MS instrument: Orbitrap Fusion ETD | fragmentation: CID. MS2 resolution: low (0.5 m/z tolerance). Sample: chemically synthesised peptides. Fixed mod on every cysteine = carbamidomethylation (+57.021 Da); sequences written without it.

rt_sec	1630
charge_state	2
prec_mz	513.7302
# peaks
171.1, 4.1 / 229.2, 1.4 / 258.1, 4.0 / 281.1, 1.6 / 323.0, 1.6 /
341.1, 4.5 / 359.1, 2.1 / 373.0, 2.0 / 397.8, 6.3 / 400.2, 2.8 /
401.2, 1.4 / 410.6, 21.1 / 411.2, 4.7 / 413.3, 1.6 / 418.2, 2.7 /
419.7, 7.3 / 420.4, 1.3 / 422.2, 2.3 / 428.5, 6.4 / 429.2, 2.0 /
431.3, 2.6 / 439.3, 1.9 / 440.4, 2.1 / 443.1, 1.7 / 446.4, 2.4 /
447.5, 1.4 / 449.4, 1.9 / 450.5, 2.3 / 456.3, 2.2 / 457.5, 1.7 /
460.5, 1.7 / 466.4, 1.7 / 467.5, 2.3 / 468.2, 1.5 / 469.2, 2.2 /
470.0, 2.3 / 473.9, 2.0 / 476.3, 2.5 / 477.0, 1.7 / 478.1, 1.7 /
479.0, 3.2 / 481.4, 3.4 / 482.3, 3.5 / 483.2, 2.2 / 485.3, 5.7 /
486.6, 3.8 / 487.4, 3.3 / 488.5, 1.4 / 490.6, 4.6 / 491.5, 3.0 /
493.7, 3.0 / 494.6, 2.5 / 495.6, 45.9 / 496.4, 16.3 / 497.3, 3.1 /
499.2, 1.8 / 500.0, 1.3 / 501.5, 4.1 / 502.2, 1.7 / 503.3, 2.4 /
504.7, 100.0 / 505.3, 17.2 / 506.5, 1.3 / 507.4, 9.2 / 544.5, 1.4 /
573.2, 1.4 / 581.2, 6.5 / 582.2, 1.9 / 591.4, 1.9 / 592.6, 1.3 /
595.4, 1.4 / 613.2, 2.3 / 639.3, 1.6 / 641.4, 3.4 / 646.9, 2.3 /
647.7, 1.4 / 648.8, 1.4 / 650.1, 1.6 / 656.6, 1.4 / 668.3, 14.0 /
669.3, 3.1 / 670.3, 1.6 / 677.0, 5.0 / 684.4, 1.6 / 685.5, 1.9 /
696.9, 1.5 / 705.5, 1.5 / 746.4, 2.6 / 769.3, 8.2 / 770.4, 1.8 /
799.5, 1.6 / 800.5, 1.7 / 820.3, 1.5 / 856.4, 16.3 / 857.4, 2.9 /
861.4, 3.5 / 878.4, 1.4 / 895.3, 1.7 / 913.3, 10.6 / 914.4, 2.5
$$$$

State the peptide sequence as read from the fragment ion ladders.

Since the precursor at m/z 513.7302 has charge 2+, its neutral mass is 1025.446 Da.

The y series goes from the C-terminus, and its starting value is water plus a proton (19.018):
y? 418.2: +399.2 = an unresolved gap
y? 581.2: +163.0 = Y
y? 668.3: +87.1 = S
y? 769.3: +101.0 = T
y? 856.4: +87.1 = S
y? 913.3: +56.9 = G
Interval from the last y ion to the full peptide (MH+): 113.2 = L/I

In the b series, reading runs from the N-terminus and begins at a proton (1.007):
b2 171.1: +170.1 = a gap, perhaps A + V, or G + L/I
b3 258.1: +87.0 = S
b4 359.1: +101.0 = T
b? 746.4: +387.3 = an unresolved gap
b? 861.4: +115.0 = D
From the last b ion to the whole peptide (MH+ - H2O): 147.0 = F

The complement of y 418.2 lies 137.1 from b 746.4: H

The match is LGSTSYHDF (calculated mass 1025.445 Da). Note that the steps do not separate L from I.

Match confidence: 0.99
Matched peaks:
171.1,b2
258.1,b3
341.1,b4-H2O
359.1,b4
400.2,y3-H2O
418.2,y3
504.7,precursor-H2O²⁺
581.2,y4
582.2,y4 isotope
668.3,y5
669.3,y5 isotope
746.4,b7
769.3,y6
770.4,y6 isotope
856.4,y7
857.4,y7 isotope
861.4,b8
913.3,y8
914.4,y8 isotope